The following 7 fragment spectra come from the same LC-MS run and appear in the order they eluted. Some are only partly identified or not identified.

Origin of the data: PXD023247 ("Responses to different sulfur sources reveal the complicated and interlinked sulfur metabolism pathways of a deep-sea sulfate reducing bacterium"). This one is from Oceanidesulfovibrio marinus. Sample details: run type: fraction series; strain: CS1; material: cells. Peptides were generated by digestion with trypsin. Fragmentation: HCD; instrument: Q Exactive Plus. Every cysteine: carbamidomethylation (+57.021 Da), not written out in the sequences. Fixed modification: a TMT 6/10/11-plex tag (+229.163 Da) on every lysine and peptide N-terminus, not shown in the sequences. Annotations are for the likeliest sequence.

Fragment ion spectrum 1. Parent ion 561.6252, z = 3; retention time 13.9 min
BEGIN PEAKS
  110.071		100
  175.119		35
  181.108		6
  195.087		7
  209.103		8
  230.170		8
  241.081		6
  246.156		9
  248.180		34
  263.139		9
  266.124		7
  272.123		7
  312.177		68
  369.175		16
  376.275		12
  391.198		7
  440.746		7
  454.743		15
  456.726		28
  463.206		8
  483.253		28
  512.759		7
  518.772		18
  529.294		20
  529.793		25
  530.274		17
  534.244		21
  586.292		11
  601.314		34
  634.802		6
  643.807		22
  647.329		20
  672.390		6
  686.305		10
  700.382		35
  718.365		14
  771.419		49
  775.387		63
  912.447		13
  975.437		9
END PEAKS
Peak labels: 175.119: y1; 463.206: y4; 534.244: y5; 647.329: y6; 718.365: y7; 775.387: y8; 912.447: y9; 456.726: y9^2; 530.274: b3; 601.314: b4; 700.382: b5; 771.419: b6; 454.743: b7^2; 483.253: b8^2; 518.772: b9^2; 672.390: a5; 181.108: internal-AH-CO; 195.087: internal-HG; 209.103: internal-AH; 266.124: internal-AHG; 110.071: imm. H; 230.170: tag ion
Match: GNEAVAHGALAAGCR
Match confidence: 99%
Also possible: none found
Modified residues: only the fixed ones; Molecular formula: C66[13C]4H116N23[15N]O22S; Order not shown by the fragments: G1-E3, A12-C14

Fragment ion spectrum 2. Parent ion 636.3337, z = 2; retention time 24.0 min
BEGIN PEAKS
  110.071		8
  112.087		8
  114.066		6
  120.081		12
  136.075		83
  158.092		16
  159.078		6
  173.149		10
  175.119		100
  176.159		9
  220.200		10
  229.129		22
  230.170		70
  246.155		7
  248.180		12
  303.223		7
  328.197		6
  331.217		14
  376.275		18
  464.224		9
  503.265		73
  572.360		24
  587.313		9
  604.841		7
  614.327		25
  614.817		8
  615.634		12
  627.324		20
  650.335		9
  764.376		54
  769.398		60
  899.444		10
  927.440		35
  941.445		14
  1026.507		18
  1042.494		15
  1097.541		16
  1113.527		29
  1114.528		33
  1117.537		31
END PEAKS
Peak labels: 175.119: y1; 246.155: y2; 769.398: y6; 941.445: y8; 331.217: b1; 503.265: b3; 650.335: b4; 764.376: b5; 927.440: b6; 1026.507: b7; 1097.541: b8; 158.092: y1-NH3; 229.129: y2-NH3; 328.197: y3-NH3; 303.223: a1; 899.444: a6; 627.324: precursor-H2O^2; 112.087: imm. R-NH3; 120.081: imm. F; 136.075: imm. Y; 230.170: tag ion
Match: TGDFNYVAR
Match confidence: 99%
Also possible: none found
Modified residues: only the fixed ones; Molecular formula: C54[13C]4H87N14[15N]O17; Order not shown by the fragments: G2-D3

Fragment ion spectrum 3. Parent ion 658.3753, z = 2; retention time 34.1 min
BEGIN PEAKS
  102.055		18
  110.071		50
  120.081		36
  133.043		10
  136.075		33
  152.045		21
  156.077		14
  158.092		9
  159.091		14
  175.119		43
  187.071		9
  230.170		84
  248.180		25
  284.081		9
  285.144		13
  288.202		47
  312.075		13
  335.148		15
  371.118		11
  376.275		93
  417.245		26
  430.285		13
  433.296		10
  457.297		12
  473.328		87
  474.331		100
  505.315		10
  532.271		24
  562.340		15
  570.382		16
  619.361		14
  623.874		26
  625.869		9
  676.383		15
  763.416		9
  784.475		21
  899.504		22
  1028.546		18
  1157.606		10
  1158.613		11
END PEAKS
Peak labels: 175.119: y1; 288.202: y2; 417.245: y3; 532.271: y4; 457.297: b3; 570.382: b4; 784.475: b6; 899.504: b7; 1028.546: b8; 158.092: y1-NH3; 102.055: imm. E; 230.170: tag ion
Match: GGIIVDDELR
Match confidence: 99%
Also possible: none found
Modified residues: only the fixed ones; Molecular formula: C54[13C]4H99N14[15N]O19; Order not shown by the fragments: G1-I3, V5-D6

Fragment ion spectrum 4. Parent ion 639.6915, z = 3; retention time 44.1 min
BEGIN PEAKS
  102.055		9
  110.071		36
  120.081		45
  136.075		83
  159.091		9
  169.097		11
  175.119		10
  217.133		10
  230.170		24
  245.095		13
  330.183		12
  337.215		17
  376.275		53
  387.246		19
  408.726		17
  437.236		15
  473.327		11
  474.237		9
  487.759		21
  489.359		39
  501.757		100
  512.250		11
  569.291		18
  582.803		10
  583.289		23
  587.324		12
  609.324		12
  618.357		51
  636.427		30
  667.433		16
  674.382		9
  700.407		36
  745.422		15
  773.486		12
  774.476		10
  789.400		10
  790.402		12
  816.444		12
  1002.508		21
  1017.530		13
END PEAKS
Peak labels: 376.275: y1; 489.359: y2; 636.427: y3; 773.486: y4; 387.246: y4^2; 609.324: y8^2; 474.237: b2; 587.324: b3; 700.407: b4; 618.357: precursor-CH4SO^3; 102.055: imm. E; 110.071: imm. H; 120.081: imm. F; 230.170: tag ion
Match: EDILPM(ox)AEHFLK
Match confidence: 99%
Also possible: none found
Modified residues: oxidation on M6; Molecular formula: C82[13C]8H143N17[15N]2O24S; Order not shown by the fragments: E1-D2, P5-E8

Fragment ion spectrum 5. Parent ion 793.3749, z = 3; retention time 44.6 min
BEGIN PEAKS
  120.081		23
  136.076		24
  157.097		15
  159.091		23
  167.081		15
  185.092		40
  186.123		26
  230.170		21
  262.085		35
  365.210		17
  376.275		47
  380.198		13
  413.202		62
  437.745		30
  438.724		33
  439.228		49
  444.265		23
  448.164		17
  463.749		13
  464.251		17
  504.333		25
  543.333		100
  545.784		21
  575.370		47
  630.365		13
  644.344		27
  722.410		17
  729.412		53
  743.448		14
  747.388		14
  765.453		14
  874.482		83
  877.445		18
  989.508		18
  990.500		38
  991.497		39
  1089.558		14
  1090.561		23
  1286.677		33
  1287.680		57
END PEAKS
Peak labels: 630.365: b4; 743.448: b5; 120.081: imm. F; 136.076: imm. Y; 230.170: tag ion
Match: DAITIFGDDYETSDGTCIR
Match confidence: 60%
Also possible: none found
Likely co-fragmented peptide: DVVWM(ox)NVPSIDPSDAQK, charge 3, m/z 792.42; its peaks: 376.275: y1; 444.265: b2; 504.333: y2; 543.333: b3; 575.370: y3; 729.412: b4; 874.482: y6; 989.508: y7; 1089.558: b7; 1286.677: y10

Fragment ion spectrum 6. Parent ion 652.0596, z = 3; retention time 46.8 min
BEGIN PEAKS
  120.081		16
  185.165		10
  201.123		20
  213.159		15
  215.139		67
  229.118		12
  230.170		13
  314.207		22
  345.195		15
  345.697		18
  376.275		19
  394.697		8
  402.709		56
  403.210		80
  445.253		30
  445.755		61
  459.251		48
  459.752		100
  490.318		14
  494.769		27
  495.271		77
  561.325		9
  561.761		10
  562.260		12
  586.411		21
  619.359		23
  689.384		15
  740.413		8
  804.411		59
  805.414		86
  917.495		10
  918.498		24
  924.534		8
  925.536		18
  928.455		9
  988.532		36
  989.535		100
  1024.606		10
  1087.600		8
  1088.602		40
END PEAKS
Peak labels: 376.275: y1; 586.411: y3; 928.455: b7; 230.170: tag ion
Match: SPGNVDEIILTPIK
Match confidence: 60%
Also possible: none found

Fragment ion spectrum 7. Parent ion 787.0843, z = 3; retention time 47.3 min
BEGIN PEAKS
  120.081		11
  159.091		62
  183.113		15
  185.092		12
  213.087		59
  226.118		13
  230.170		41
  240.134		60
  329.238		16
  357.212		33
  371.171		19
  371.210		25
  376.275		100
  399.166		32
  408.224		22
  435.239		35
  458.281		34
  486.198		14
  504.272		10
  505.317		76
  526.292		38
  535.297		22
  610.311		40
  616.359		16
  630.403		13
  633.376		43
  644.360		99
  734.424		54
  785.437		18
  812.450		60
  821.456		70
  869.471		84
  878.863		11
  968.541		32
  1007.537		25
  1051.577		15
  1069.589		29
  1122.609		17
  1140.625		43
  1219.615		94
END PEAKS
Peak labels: 376.275: y1; 505.317: y2; 633.376: y3; 734.424: y4; 821.456: y5; 1007.537: y6; 504.272: y6^2; 1219.615: y8; 610.311: y8^2; 329.238: b1; 458.281: b2; 644.360: b3; 812.450: b5; 869.471: b6; 968.541: b7; 1069.589: b8; 1140.625: b9; 1051.577: b8-H2O; 1122.609: b9-H2O; 616.359: a3; 185.092: internal-PD-CO; 213.087: internal-PD; 226.118: internal-PAG; 399.166: internal-PDW; 486.198: internal-PDWS; 159.091: imm. W; 230.170: tag ion
Match: VEWPAGVTAPDWSTQEK
Match confidence: 99%
Also possible: none found
Modified residues: only the fixed ones; Molecular formula: C102[13C]8H165N23[15N]2O32; Order not shown by the fragments: P4-A5, P10-D11